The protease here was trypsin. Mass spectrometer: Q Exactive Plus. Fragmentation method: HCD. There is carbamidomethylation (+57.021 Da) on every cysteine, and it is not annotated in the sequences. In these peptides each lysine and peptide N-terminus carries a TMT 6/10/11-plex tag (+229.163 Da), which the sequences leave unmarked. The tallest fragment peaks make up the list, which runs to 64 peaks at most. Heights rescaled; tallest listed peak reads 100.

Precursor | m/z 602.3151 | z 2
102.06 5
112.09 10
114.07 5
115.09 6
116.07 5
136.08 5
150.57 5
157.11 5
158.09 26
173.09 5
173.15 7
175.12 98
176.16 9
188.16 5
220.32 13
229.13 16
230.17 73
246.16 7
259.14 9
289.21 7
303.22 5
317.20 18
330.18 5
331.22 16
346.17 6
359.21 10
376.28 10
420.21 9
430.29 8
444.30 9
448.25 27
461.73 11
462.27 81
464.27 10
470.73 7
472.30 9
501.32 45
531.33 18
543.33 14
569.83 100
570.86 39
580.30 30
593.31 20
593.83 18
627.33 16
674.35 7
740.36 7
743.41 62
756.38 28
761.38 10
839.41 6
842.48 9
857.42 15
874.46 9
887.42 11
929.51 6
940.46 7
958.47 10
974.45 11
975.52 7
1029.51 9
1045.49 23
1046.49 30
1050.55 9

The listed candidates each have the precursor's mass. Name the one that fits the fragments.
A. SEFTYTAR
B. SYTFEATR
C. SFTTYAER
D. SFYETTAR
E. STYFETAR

D
Per candidate, the matched b and y ions number 8 for A, 5 for B, 6 for C, 12 for D and 7 for E.

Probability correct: 0.99
Fragment matches:
mz,ion
102.06,imm(E)
112.09,imm(R-NH3)
136.08,imm(Y)
157.11,y(1)-H2O
158.09,y(1)-NH3
175.12,y(1)
229.13,y(2)-NH3
230.17,whole tag
246.16,y(2)
289.21,a(1)
317.20,b(1)
330.18,y(3)-NH3
448.25,y(4)
464.27,b(2)
593.31,parent-H2O(2+)
627.33,b(3)
740.36,y(6)
756.38,b(4)
839.41,b(5)-H2O
857.42,b(5)
887.42,y(7)
940.46,b(6)-H2O
958.47,b(6)
1029.51,b(7)